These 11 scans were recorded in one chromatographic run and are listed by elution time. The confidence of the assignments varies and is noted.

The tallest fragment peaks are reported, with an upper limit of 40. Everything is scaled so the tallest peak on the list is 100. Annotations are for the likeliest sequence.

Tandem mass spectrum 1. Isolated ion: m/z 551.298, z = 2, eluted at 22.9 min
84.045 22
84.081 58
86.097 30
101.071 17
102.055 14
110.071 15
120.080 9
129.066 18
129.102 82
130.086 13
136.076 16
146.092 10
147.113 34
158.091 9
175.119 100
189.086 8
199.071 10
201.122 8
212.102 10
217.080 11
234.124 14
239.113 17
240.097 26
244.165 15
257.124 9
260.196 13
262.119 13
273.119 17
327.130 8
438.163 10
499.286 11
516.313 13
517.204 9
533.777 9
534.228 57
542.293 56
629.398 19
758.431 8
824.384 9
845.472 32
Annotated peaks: 147.113 (y(1) +K); 260.196 (y(2) +I); 516.313 (y(4) +QQ); 629.398 (y(5) +I); 845.472 (y(7) +SE); 257.124 (b(2) +QQ); 129.102 (y(1)-H2O); 130.086 (y(1)-NH3); 499.286 (y(4)-NH3); 239.113 (b(2)-H2O); 240.097 (b(2)-NH3); 327.130 (b(3)-NH3); 824.384 (b(7)-H2O); 101.071 (a(1)); 542.293 (p-H2O++); 84.045 (Imm-E-H2O); 84.081 (Imm-K-NH3); 86.097 (Imm-L/I); 102.055 (Imm-E)
Match: QQSEIQQIK
Estimated confidence: 0.99
Protein's organism: Nasonia vitripennis

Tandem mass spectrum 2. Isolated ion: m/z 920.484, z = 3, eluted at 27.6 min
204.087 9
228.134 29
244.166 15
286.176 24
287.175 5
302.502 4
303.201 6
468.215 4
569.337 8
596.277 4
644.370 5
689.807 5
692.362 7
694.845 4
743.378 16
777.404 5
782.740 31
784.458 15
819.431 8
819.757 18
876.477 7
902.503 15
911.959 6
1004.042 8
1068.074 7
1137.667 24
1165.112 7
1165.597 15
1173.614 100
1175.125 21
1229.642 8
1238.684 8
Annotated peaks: 244.166 (y(2) +PK); 784.458 (y(8)); 1137.667 (y(11) +PQK); 569.337 (y(11)++); 1004.042 (y(18)++); 1068.074 (y(19)++ +Q); 1173.614 (y(21)++ +PN); 286.176 (b(3) +SVV); 1165.112 (y(21)-NH3++); 228.134 (internal-VQ); 596.277 (internal-PNQQQ)
Match: SVVQPNQQQQQQQTPQKPIAASTPK
Estimated confidence: 0.90
Protein's organism: Nasonia vitripennis

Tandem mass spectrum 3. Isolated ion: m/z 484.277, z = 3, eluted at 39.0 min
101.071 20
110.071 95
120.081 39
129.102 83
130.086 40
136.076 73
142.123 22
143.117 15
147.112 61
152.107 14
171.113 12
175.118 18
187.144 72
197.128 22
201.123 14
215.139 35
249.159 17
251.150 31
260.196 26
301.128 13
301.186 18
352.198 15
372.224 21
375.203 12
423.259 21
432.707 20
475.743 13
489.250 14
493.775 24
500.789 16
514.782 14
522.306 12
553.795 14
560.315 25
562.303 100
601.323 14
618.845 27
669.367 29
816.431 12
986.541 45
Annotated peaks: 147.112 (y(1) +K); 260.196 (y(2) +L); 423.259 (y(3) +Y); 560.315 (y(4) +H); 816.431 (y(6) +QQ); 986.541 (y(8) +GL); 493.775 (y(8)++); 562.303 (y(9)++ +H); 375.203 (y(9)+++); 618.845 (y(10)++ +L); 669.367 (y(11)++ +T); 215.139 (b(2) +LT); 522.306 (b(5) +LHG); 514.782 (b(9)++); 129.102 (y(1)-H2O); 130.086 (y(1)-NH3); 553.795 (y(9)-NH3++); 197.128 (b(2)-H2O); 187.144 (a(2)); 143.117 (internal-GL-CO); 171.113 (internal-GL); 251.150 (internal-LH); 301.128 (internal-HY); 352.198 (internal-TLH); 101.071 (Imm-Q); 110.071 (Imm-H); 136.076 (Imm-Y)
Match: LTLHGLQQHYLK
Estimated confidence: 0.50
Other contenders: LTLHGLQQHYIK (0.50)
The I/L forms fit the peaks equally well.

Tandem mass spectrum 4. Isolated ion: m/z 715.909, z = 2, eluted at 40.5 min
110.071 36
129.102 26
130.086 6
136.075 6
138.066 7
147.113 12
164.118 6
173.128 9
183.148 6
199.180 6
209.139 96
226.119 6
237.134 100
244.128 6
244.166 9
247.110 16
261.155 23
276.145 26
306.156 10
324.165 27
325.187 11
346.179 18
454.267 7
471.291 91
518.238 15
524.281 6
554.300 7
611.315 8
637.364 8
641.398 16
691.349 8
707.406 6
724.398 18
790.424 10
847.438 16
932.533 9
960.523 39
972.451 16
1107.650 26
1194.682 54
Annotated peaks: 147.113 (y(1) +K); 261.155 (y(2) +N); 471.291 (y(4) +PL); 641.398 (y(6) +GI); 1107.650 (y(12)); 1194.682 (y(13) +S); 237.134 (b(2) +HV); 324.165 (b(3) +S); 691.349 (b(8)); 346.179 (b(8)++); 790.424 (b(9) +V); 847.438 (b(10) +G); 960.523 (b(11) +I); 129.102 (y(1)-H2O); 130.086 (y(1)-NH3); 244.128 (y(2)-NH3); 454.267 (y(4)-NH3); 306.156 (b(3)-H2O); 209.139 (a(2)); 932.533 (a(11)); 226.119 (internal-PAG); 325.187 (internal-PLN); 110.071 (Imm-H)
Match: HVSPAGAAVGIPLNK
Estimated confidence: 0.99
Protein's organism: Nasonia vitripennis

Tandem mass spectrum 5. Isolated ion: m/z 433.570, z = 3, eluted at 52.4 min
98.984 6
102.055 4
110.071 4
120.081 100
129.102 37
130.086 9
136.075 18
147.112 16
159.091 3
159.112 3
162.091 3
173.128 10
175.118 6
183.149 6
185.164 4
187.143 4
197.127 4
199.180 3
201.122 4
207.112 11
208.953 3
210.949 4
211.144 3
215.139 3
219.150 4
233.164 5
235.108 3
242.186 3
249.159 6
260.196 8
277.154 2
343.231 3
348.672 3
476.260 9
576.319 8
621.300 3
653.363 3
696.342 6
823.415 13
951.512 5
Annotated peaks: 147.112 (y(1) +K); 260.196 (y(2) +L); 823.415 (y(7)); 951.512 (y(8) +K); 476.260 (y(8)++); 576.319 (y(10)++ +SL); 235.108 (b(2) +FS); 129.102 (y(1)-H2O); 130.086 (y(1)-NH3); 242.186 (y(2)-H2O); 207.112 (a(2)); 173.128 (internal-SL-CO); 201.122 (internal-SL); 102.055 (Imm-E); 120.081 (Imm-F); 136.075 (Imm-Y)
Match: FSLKGEDYVLK
Estimated confidence: 0.99
Protein's organism: Nasonia vitripennis

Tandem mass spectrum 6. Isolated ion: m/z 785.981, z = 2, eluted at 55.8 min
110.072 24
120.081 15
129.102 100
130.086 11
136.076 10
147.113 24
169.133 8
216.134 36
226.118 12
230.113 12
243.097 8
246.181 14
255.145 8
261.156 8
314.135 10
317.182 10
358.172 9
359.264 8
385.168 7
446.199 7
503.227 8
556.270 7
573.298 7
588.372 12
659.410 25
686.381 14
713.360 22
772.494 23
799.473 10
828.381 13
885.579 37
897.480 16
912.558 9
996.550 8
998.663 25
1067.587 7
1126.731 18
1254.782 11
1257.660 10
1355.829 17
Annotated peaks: 147.113 (y(1) +K); 246.181 (y(2) +V); 359.264 (y(3) +L); 588.372 (y(5) +TQ); 659.410 (y(6) +A); 772.494 (y(7) +L); 885.579 (y(8) +L); 998.663 (y(9) +I); 1126.731 (y(10) +Q); 1254.782 (y(11) +Q); 1355.829 (y(12) +T); 216.134 (b(2) +SK); 317.182 (b(3) +T); 573.298 (b(5) +QQ); 686.381 (b(6) +I); 799.473 (b(7) +L); 912.558 (b(8) +L); 129.102 (y(1)-H2O); 130.086 (y(1)-NH3); 556.270 (b(5)-NH3); 230.113 (internal-TQ); 358.172 (internal-TQQ)
Match: SKTQQILLATQLVK
Estimated confidence: 0.99
Protein's organism: Nasonia vitripennis
Another precursor seems to contribute: QFTEAVLAPEGTPGR, charge 2, m/z 786.91; its peaks: 713.360 (y(7)); 897.480 (y(9)); 996.550 (y(10)); 1067.587 (y(11))

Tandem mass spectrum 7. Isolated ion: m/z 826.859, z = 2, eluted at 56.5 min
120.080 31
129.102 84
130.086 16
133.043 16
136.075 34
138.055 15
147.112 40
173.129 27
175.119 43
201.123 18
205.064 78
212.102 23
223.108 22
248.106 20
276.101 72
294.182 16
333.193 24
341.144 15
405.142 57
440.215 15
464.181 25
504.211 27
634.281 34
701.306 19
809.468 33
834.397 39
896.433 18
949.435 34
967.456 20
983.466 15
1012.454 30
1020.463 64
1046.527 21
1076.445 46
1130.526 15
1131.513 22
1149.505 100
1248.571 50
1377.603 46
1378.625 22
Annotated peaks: 147.112 (y(1) +K); 333.193 (y(2) +W); 634.281 (y(5) +GDE); 834.397 (y(7) +SL); 1020.463 (y(9) +AD); 1149.505 (y(10) +E); 1248.571 (y(11) +V); 1377.603 (y(12) +E); 205.064 (b(2) +M[Oxidation]G); 276.101 (b(3) +A); 405.142 (b(4) +E); 504.211 (b(5) +V); 1076.445 (b(11)); 129.102 (y(1)-H2O); 130.086 (y(1)-NH3); 212.102 (b(3)-CH4SO); 341.144 (b(4)-CH4SO); 440.215 (b(5)-CH4SO); 1012.454 (b(11)-CH4SO); 248.106 (a(3)); 173.129 (internal-SL-CO); 201.123 (internal-SL)
Match: M[Oxidation]GAEVEADSLGDEWK
Estimated confidence: 0.99
Protein's organism: Nasonia vitripennis

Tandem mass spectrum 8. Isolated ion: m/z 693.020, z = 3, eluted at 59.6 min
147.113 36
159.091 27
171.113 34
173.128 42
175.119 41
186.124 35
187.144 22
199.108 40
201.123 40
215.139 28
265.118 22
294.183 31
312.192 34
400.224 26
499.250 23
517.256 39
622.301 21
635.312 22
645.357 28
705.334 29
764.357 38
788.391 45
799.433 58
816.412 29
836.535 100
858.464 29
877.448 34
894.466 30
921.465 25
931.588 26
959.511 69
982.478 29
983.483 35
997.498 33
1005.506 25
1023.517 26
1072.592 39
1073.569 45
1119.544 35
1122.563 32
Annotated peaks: 175.119 (y(1) +R); 635.312 (y(5)); 764.357 (y(6) +E); 877.448 (y(7) +I); 1005.506 (y(9) +GA); 1119.544 (y(11) +GG); 788.391 (b(7)); 997.498 (b(10)-H2O)
Match: M[Oxidation]IKNDAVVAGGGAIEMELSR
Estimated confidence: 0.90
Protein's organism: Nasonia vitripennis

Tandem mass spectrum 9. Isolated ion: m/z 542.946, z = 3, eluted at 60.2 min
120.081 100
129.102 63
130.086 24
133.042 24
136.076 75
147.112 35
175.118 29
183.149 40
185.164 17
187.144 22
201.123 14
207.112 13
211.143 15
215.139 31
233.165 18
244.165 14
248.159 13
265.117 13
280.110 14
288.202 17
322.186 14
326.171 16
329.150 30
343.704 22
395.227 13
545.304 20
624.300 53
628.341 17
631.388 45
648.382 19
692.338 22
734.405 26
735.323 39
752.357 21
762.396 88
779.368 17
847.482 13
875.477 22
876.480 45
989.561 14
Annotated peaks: 147.112 (y(1) +K); 248.159 (y(2) +T); 395.227 (y(3) +F); 624.300 (y(6) +GGD); 752.357 (y(7) +Q); 762.396 (b(6)); 875.477 (b(7) +I); 129.102 (y(1)-H2O); 130.086 (y(1)-NH3); 735.323 (y(7)-NH3); 185.164 (a(2)); 734.405 (a(6)); 847.482 (a(7)); 120.081 (Imm-F)
Match: VIRDFMIQGGDFTK
Estimated confidence: 0.90
Protein's organism: Nasonia vitripennis

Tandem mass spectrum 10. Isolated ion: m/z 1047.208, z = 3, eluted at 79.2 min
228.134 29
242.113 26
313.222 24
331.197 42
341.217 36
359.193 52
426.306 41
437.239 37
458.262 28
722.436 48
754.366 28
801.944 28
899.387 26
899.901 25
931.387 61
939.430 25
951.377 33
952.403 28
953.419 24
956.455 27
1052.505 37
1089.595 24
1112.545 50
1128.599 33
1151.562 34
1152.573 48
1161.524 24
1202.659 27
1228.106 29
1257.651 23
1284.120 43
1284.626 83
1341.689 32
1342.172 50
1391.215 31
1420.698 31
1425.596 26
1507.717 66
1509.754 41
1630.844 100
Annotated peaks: 722.436 (y(6)); 1128.599 (y(10)); 1257.651 (y(11) +E); 1420.698 (y(12) +Y); 1630.844 (y(14) +PI); 1341.689 (y(25)++); 1391.215 (y(26)++ +V); 359.193 (b(4)); 458.262 (b(5) +V); 1509.754 (b(16)); 242.113 (b(3)-H2O); 331.197 (a(4))
Match: TTGVVLDSGDGVTHAVPIYEGFAMPHSIIR
Estimated confidence: 0.60
Other contenders: none of these (0.40)

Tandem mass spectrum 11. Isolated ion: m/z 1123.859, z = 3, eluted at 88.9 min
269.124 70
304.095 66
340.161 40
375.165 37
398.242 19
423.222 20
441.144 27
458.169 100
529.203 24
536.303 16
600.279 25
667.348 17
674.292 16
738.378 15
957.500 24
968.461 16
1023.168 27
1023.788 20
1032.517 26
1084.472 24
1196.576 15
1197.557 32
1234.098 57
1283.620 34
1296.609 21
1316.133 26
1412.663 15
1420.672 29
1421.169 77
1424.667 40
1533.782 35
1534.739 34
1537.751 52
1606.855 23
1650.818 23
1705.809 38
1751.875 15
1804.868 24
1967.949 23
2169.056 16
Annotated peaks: 423.222 (y(3) +FEK); 536.303 (y(4) +L); 667.348 (y(5) +M); 738.378 (y(6) +A); 968.461 (y(8) +TE); 1196.576 (y(10) +DI); 1283.620 (y(11) +S); 1420.672 (y(12) +H); 1533.782 (y(13) +L); 1705.809 (y(15) +GD); 1804.868 (y(16) +V); 1967.949 (y(17) +Y); 1234.098 (y(22)++); 1421.169 (y(25)++ +PNY); 304.095 (b(2) +[Acetyl]-M[Oxidation]N); 458.169 (b(4) +PG); 529.203 (b(5) +A); 1032.517 (y(18)-NH3++); 1412.663 (y(25)-NH3++); 441.144 (b(4)-NH3); 269.124 (internal-NPG); 340.161 (internal-NPGA); 375.165 (internal-PNY); 600.279 (internal-PGAPNY); 674.292 (internal-PNYPMA)
Match: [Acetyl]-M[Oxidation]NPGAPNYPMASLYVGDLHSDITEAMLFEK
Estimated confidence: 0.99
Protein's organism: Nasonia vitripennis

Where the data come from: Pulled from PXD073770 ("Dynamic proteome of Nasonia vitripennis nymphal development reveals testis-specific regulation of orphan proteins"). The sample was sourced from Nasonia vitripennis. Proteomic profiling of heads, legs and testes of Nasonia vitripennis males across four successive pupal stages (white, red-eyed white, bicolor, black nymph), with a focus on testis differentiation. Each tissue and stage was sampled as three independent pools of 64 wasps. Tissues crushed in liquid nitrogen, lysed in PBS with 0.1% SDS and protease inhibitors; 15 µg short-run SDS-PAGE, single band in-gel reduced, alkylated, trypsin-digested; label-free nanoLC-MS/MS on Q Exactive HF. The protein sample was treated with trypsin for digestion. The peptides were measured on Q Exactive HF.